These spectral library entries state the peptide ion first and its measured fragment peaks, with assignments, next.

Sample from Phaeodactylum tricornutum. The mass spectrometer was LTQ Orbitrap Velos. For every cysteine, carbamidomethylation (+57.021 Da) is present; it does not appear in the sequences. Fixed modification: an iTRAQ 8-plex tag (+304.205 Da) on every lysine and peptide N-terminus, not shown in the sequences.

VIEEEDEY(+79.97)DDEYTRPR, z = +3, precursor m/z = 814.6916
102.05[0.235] "Imm-E" / 109.08[0.043] / 136.07[0.065] "Imm-Y" / 141.09[0.096] / 143.10[0.063]
145.11[0.090] / 147.11[0.101] / 151.30[0.053] / 156.21[0.053] / 157.93[0.050]
175.12[0.237] "y(1)+" / 185.16[0.103] / 201.18[0.235] / 203.18[0.109] / 208.35[0.046]
214.64[0.108] "y(3)++" / 216.04[0.181] "Imm-Y(ph)" / 219.19[0.089] / 245.08[0.071] "internal ED" / 255.14[0.100] "y(2)-NH3+"
265.16[0.111] "y(4)++" / 272.17[0.556] "y(2)+" / 277.60[0.054] / 305.21[0.199] "cleaved tag" / 346.69[0.326] "y(5)++"
376.28[0.086] "a(1)+" / 402.21[0.148] "y(6)-H2O++" / 404.28[1.000] "b(1)+" / 411.21[0.563] "y(6)++" / 412.22[0.053]
428.27[0.075] "y(3)+" / 432.95[0.053] / 445.39[0.054] / 468.73[0.453] "y(7)++" / 485.15[0.096]
512.29[0.118] "y(4)-NH3+" / 517.36[0.378] "b(2)+" / 526.24[0.198] "y(8)++" / 529.13[0.046] / 529.32[0.073] "y(4)+"
555.98[0.054] / 589.74[0.044] / 646.40[0.212] "b(3)+" / 647.76[0.101] "y(9)++" / 675.35[0.171] "y(5)-NH3+"
692.38[0.107] "y(5)+" / 696.20[0.053] / 703.27[0.201] "y(10)-H2O++" / 712.28[0.240] "y(10)++" / 717.36[0.070]
720.45[0.060] / 769.79[0.106] "y(11)++" / 775.44[0.184] "b(4)+" / 775.72[0.058] / 782.03[0.195] "precursor-H3PO4+++"
782.37[0.201] "precursor-H3PO4+++ 13C" / 788.04[0.235] / 800.01[0.059] / 808.69[0.187] "precursor-H2O+++" / 821.43[0.130] "y(6)+"
825.31[0.105] "y(12)-H2O++" / 834.31[0.098] "y(12)++" / 859.55[0.062] / 889.82[0.102] "y(13)-H2O++" / 892.52[0.052]
898.85[0.089] "y(13)++" / 904.49[0.131] "b(5)+" / 919.42[0.087] "y(7)-NH3+" / 920.44[0.058] / 936.44[0.084] "y(7)+"
954.36[0.147] "y(14)-H2O++" / 963.34[0.087] "y(14)++" / 1019.51[0.302] "b(6)+" / 1019.89[0.219] "y(15)++" / 1029.45[0.090]
1034.47[0.058] / 1060.94[0.059] / 1069.43[0.258] / 1108.93[0.054] / 1148.54[0.088] "b(7)+"
1294.49[0.086] "y(9)+" / 1622.60[0.057] / 1762.67[0.051]
Conf.: high

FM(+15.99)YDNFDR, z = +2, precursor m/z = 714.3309
121.77[0.016] / 123.25[0.019] / 129.10[0.027] / 133.93[0.018] / 138.27[0.017]
143.10[0.028] / 143.11[0.032] / 145.11[0.032] / 154.00[0.017] / 157.10[0.026]
158.09[0.033] "y(1)-NH3+" / 161.11[0.022] / 171.80[0.018] / 175.12[0.439] "y(1)+" / 177.43[0.016]
179.18[0.019] / 180.94[0.017] / 185.37[0.017] / 198.22[0.018] / 201.18[0.101]
203.18[0.041] / 205.19[0.042] / 219.19[0.067] / 221.19[0.035] / 223.20[0.030]
235.07[0.019] / 236.94[0.018] / 244.13[0.021] / 244.25[0.018] / 249.94[0.021]
273.12[0.052] "y(2)-NH3+" / 282.51[0.018] / 290.15[0.025] "y(2)+" / 295.52[0.017] / 305.22[0.023] "cleaved tag"
321.15[0.016] / 378.20[0.017] / 391.00[0.019] / 421.19[0.026] / 424.28[0.137] "a(1)+"
434.26[0.017] / 437.21[0.038] "y(3)+" / 452.28[0.205] "b(1)+" / 460.35[0.023] / 491.23[0.026]
492.22[0.020] / 518.21[0.020] / 535.24[0.026] / 535.31[0.039] "b(2)-CH4SO+" / 535.69[0.017]
546.03[0.019] / 551.26[0.313] "y(4)+" / 559.29[0.020] / 565.44[0.019] / 573.24[0.058]
595.69[0.020] / 644.36[0.042] / 644.51[0.019] / 650.50[0.019] / 657.01[0.024]
666.29[0.040] "y(5)+" / 670.43[0.078] / 673.68[0.024] / 681.83[0.048] / 682.33[1.000] "precursor-CH4SO++"
683.56[0.022] / 692.44[0.018] / 705.32[0.033] "precursor-H2O++" / 737.84[0.016] / 752.12[0.020]
770.05[0.019] / 813.40[0.095] "b(4)-CH4SO+" / 827.33[0.030] / 829.35[0.134] "y(6)+" / 848.04[0.018]
877.40[0.055] "b(4)+" / 878.02[0.022] / 880.55[0.021] / 885.36[0.029] / 912.39[0.272] "y(7)-CH4SO+"
976.39[0.039] "y(7)+" / 991.45[0.026] "b(5)+" / 1047.44[0.020] / 1059.45[0.681] / 1123.45[0.160]
1143.46[0.028] / 1144.47[0.020] / 1144.57[0.019] / 1145.47[0.088] / 1189.54[0.084] "b(7)-CH4SO+"
1203.56[0.036] / 1215.55[0.036] / 1216.55[0.039] / 1217.55[0.071] / 1219.55[0.070]
1221.56[0.074] / 1253.56[0.030] "b(7)+" / 1340.04[0.017] / 1417.23[0.019] / 1423.94[0.020]
Conf.: high

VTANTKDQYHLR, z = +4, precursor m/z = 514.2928
109.93[0.073] / 110.07[0.162] "Imm-H" / 124.96[0.069] / 130.84[0.075] / 136.08[0.113] "Imm-Y"
141.09[0.301] / 143.11[0.071] / 145.11[0.096] / 147.11[0.262] / 153.11[0.715]
153.11[0.259] / 157.10[0.259] / 158.08[0.373] / 159.10[0.307] / 160.09[0.152]
161.11[0.319] / 162.09[0.170] / 162.11[0.400] / 163.11[0.071] / 173.09[0.096] "internal TA"
175.12[0.225] "y(1)+" / 187.07[0.065] / 197.59[0.066] / 200.87[0.074] / 201.18[0.165]
203.18[0.209] / 213.13[0.146] "y(3)++" / 216.10[0.070] "internal NT" / 219.19[0.248] / 221.19[0.243]
223.00[0.066] / 225.29[0.067] / 239.59[0.068] / 279.68[0.096] / 288.20[0.199] "y(2)+"
295.17[0.088] / 305.20[0.316] / 305.21[0.179] "cleaved tag" / 310.47[0.072] / 350.18[0.183] "y(5)-NH3++"
357.57[0.067] / 395.68[0.074] / 404.27[1.000] "b(1)+" / 424.88[0.096] / 425.26[0.363] "y(3)+"
426.26[0.073] "y(3)+ 13C" / 451.32[0.158] / 461.30[0.146] / 477.25[0.071] / 481.93[0.133]
487.31[0.377] "b(2)-H2O+" / 487.93[0.095] / 496.38[0.067] / 499.03[0.088] / 505.32[0.507] "b(2)+"
510.04[0.247] "precursor-NH3++++" / 510.28[0.142] "precursor-NH3++++ 13C" / 558.34[0.106] "b(3)-H2O+" / 559.36[0.099] / 576.36[0.392] "b(3)+"
588.32[0.418] "y(4)+" / 604.06[0.073] / 604.36[0.073] / 612.38[0.098] "b(6)++" / 616.84[0.076]
632.36[0.392] "y(7)++" / 637.35[0.081] / 661.38[0.071] "b(7)-NH3++" / 663.35[0.073] / 666.46[0.074]
669.89[0.113] "b(7)++" / 674.36[0.102] "y(8)-NH3++" / 682.88[0.246] "y(8)++" / 690.40[0.315] "b(4)+" / 699.35[0.310] "y(5)-NH3+"
716.38[0.442] "y(5)+" / 730.89[0.084] "y(9)-H2O++" / 731.39[0.139] "y(9)-NH3++" / 739.90[0.444] "y(9)++" / 746.39[0.097]
763.41[0.078] / 766.91[0.117] "y(10)-NH3++" / 775.42[0.313] "y(10)++" / 776.94[0.066] / 814.38[0.131] "y(6)-NH3+"
817.43[0.101] "y(11)-NH3++" / 825.94[0.214] "y(11)++" / 831.41[0.641] "y(6)+" / 875.47[0.091] "b(10)-NH3++" / 1046.96[0.070]
1174.58[0.089] / 1250.06[0.080] / 1581.79[0.084] / 1737.42[0.083] / 1817.70[0.091]
1860.15[0.123] / 1931.67[0.066] / 1961.91[0.360] / 1962.49[0.110] / 1998.36[0.067]
Conf.: high